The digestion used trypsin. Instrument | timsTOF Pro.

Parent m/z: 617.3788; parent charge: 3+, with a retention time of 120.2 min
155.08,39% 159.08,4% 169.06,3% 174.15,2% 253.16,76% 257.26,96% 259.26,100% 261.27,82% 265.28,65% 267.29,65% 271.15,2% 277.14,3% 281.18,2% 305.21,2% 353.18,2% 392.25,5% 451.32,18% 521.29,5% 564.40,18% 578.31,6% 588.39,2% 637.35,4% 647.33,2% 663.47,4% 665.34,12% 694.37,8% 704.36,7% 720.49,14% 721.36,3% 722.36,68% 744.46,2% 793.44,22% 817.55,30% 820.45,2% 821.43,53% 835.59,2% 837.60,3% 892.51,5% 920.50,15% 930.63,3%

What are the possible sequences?
  [TMTpro]-SEGSGVVLPGVLK[TMTpro], probability 99%

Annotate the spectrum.
451.32 y1, 564.40 y2, 663.47 y3, 720.49 y4, 817.55 y5, 930.63 y6, 392.25 b1, 521.29 b2, 578.31 b3, 665.34 b4, 722.36 b5, 821.43 b6, 920.50 b7, 647.33 b4-H2O, 704.36 b5-H2O, 637.35 a4, 793.44 a6, 892.51 a7, 305.21 intact tag

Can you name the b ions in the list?
b1, b2, b3, b4, b5, b6 and b7.